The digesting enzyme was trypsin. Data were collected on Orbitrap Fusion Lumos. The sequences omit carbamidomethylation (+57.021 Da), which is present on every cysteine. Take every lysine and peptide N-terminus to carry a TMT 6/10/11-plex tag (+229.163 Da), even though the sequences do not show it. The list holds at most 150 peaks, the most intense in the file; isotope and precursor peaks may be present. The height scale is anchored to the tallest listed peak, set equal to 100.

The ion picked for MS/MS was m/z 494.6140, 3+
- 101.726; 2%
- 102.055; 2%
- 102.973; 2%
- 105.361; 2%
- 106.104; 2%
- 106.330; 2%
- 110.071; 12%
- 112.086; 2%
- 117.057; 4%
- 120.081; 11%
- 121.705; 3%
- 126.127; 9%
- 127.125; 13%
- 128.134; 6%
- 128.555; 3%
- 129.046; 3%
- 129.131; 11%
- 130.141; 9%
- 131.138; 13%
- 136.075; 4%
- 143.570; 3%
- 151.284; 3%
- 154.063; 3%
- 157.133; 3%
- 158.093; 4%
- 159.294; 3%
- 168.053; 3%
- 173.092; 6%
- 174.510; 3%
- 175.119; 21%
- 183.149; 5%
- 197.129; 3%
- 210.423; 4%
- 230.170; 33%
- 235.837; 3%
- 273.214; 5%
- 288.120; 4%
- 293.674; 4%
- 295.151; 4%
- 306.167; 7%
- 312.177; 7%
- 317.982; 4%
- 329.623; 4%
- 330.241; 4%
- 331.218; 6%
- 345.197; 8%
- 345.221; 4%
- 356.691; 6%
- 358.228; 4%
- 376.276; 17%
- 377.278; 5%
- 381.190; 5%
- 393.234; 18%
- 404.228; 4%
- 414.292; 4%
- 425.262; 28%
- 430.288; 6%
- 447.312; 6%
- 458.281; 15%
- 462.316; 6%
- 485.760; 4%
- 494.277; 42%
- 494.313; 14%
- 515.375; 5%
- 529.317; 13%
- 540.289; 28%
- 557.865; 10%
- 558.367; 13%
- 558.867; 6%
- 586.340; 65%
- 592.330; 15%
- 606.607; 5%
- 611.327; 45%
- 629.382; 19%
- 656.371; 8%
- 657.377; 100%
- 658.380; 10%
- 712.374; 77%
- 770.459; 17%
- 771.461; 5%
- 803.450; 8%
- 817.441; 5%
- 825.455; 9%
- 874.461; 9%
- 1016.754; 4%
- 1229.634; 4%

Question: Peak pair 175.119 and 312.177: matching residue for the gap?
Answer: The match is histidine (H): gap 137.058, residue mass 137.059.

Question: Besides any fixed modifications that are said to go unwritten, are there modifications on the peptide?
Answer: Nope.

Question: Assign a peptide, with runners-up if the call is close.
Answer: DIAGALTADLHR
Conf.: 99%

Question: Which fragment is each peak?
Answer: H immonium at 110.07 | R-NH3 immonium at 112.09 | reporter at 126.13 | reporter at 127.13 | reporter at 128.13 | reporter at 129.13 | reporter at 130.14 | reporter at 131.14 | y1-NH3 at 158.09 | int(TA) at 173.09 | y1 at 175.12 | whole tag at 230.17 | int(TAD) at 288.12 | y2-NH3 at 295.15 | y5++ at 306.17 | y2 at 312.18 | b1 at 345.20 | y6++ at 356.69 | y7-H2O++ at 404.23 | y3 at 425.26 | a2 at 430.29 | b2 at 458.28 | b3 at 529.32 | y4 at 540.29 | b4 at 586.34 | y5 at 611.33 | a5 at 629.38 | b5 at 657.38 | b5 isotope at 658.38 | y6 at 712.37 | b6 at 770.46 | b6 isotope at 771.46 | y7 at 825.46

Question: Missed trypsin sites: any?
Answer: None.